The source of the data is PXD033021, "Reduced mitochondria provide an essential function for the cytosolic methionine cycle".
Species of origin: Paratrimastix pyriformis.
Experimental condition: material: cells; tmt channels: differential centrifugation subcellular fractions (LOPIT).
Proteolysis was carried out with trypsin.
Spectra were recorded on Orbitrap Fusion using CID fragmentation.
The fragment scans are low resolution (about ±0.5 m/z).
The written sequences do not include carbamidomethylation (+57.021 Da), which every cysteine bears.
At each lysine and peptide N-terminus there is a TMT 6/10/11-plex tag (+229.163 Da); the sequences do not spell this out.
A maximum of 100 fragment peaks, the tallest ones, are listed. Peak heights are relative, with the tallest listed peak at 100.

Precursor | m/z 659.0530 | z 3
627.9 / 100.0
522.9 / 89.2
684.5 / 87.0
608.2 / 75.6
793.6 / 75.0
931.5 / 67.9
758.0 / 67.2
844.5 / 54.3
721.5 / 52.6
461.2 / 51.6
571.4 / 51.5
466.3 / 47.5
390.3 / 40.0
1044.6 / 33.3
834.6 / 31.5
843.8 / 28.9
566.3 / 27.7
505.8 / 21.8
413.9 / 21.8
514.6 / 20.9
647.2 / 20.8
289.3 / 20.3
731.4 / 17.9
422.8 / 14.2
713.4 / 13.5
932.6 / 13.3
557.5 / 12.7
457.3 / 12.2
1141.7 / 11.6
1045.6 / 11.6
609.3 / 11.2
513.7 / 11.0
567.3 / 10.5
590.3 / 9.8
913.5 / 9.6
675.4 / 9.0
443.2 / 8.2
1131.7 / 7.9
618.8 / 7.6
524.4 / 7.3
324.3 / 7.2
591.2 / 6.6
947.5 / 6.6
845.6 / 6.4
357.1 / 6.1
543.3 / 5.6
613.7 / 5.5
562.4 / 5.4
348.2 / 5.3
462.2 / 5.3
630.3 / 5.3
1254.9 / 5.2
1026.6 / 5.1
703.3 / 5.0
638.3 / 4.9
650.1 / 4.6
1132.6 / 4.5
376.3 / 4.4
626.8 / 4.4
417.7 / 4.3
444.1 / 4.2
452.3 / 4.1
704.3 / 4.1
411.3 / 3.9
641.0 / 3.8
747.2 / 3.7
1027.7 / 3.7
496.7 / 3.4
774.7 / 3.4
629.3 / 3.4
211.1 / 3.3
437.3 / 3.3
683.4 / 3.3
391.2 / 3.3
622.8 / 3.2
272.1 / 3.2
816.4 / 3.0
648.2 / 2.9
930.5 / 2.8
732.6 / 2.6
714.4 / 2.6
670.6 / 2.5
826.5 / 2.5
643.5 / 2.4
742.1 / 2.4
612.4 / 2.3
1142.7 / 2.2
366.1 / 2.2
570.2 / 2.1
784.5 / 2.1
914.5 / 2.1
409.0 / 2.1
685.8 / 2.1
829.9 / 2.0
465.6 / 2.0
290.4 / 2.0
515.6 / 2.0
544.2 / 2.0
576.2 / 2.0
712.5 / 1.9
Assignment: ALESTLSPIIIFATNR
How sure: almost certain, 99%
Mods: only the fixed ones; Elemental formula: C87[13C]4H152N21[15N]O26; Error: +1.0 ppm; Bond coverage: 12 of 15; Protein match: DNA helicase (PAPYR_892, A0ABQ8UX00); Location: 1592-1607; Observed mass: 1974.137 Da; Order not shown by the fragments: A1-E3, N15-R16
Assigned peaks: 289.3 y2, 390.3 y3, 391.2 y3 isotope, 422.8 b6++, 443.2 y4-H2O, 461.2 y4, 462.2 y4 isotope, 505.8 b8-H2O++, 513.7 y9-H2O++, 514.6 b8++ or y9-NH3++, 522.9 y9++, 543.3 b3, 544.2 b3 isotope, 557.5 y10-H2O++, 566.3 y10++, 571.4 b9++, 590.3 y5-H2O, 608.2 y5, 609.3 y5 isotope, 612.4 b4-H2O, 627.9 b10++, 630.3 b4, 675.4 b11-H2O++, 684.5 b11++, 713.4 b5-H2O, 714.4 b5-H2O isotope, 721.5 y6, 731.4 b5, 732.6 b5 isotope, 758.0 b12++, 793.6 b13++, 826.5 b6-H2O, 834.6 y7, 843.8 b14++, 844.5 b6, 845.6 b6 isotope, 913.5 b7-H2O, 914.5 b7-H2O isotope, 931.5 b7, 932.6 b7 isotope, 947.5 y8, 1044.6 y9, 1045.6 y9 isotope, 1131.7 y10, 1132.6 y10 isotope, 1141.7 b9, 1142.7 b9 isotope, 1254.9 b10